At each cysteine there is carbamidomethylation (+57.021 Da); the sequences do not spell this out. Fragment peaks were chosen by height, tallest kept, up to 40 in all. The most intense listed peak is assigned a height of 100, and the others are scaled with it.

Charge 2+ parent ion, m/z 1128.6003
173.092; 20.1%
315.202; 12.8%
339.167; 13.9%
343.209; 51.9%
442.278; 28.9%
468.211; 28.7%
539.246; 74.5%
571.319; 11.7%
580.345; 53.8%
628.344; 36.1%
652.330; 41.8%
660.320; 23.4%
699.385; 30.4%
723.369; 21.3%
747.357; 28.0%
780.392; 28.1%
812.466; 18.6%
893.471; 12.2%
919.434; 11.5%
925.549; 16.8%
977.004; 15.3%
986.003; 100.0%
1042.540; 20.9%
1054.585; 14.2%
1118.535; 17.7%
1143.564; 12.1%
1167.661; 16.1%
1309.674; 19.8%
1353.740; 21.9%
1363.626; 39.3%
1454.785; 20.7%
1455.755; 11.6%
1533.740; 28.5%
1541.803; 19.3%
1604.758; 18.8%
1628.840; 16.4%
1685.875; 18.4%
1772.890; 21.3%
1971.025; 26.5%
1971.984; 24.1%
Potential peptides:
1. TALPTSGSSTGELELLAGEVPAR: secure
PTMs: none
Chemical formula: C96H162N26O36
Calculated mass: 2255.1645 Da
Precursor error: +9.5 ppm
Share of listed intensity explained: 50%
Cleavages seen: 16 of 22
From protein: Epsin-1 (Epn1, Q80VP1)
Residues: 411-433
Organism: Mus musculus
Fragment annotation:
- y3, 343.21
- y4, 442.28
- y6, 628.34
- y7, 699.39
- y8, 812.47
- y9, 925.55
- y10, 1054.59
- y11, 1167.66
- y13, 1353.74
- y14, 1454.79
- y15, 1541.80
- y18, 1772.89
- y20, 1971.03
- y20++, 986.00
- y21++, 1042.54
- b2, 173.09
- b6, 571.32
- b17, 1628.84
- b18, 1685.88
- y20-H2O++, 977.00

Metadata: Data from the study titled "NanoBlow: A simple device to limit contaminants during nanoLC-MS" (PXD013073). Sampled organism(s): Mus musculus. The sample: material: brain tryptic digest; dose: 100 ng peptide injected. Digest: trypsin. MS/MS on Q Exactive, fragmentation by HCD.